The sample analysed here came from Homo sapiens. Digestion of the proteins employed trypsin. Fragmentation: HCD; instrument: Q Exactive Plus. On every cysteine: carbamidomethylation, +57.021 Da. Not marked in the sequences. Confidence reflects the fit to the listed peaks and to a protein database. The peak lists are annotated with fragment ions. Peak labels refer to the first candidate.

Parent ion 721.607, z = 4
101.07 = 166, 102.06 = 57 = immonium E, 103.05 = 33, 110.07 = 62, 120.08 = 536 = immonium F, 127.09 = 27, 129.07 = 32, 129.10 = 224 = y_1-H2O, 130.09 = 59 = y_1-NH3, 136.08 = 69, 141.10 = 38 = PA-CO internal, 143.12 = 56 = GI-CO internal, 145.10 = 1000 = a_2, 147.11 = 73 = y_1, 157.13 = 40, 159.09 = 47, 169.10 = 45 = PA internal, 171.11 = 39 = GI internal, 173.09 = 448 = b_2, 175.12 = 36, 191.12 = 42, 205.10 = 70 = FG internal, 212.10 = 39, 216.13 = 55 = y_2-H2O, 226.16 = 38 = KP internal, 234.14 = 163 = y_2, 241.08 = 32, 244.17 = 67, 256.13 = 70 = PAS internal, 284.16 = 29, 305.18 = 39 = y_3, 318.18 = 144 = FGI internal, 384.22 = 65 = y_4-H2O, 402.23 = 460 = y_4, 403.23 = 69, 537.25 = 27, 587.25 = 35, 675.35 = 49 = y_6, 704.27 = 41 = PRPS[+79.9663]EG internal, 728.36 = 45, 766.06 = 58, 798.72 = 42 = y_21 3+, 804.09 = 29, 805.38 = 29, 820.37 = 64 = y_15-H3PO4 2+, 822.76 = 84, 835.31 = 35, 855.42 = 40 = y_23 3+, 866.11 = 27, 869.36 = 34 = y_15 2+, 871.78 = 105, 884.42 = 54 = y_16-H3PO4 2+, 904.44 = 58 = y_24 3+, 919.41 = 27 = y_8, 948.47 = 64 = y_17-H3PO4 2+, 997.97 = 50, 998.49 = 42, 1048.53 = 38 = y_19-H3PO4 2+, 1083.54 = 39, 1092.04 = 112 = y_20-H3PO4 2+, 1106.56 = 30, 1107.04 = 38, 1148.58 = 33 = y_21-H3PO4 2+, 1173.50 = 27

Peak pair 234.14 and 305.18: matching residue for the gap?
That is a gap of 71.04, so it matches alanine (A) (residue mass 71.04).

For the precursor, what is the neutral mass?
2882.399 Da, found by subtracting 1.00728 from the m/z and multiplying the difference by 4.

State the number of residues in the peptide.
Residues: 26.

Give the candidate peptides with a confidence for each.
{"TAFGIISTVKKPRPS[+79.9663]EGDEDCLPASK": "99%"}

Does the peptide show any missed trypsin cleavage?
missed=1; after K10.

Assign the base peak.
At m/z 145.10: a_2, corresponding to the first 2 residues (TA), charge 1+, minus CO.

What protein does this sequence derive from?
Ribonuclease P protein subunit p30 (RPP30, P78346), residues 237 to 262.

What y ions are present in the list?
y1, y2, y3, y4, y6, y8, y15, y21, y23 and y24.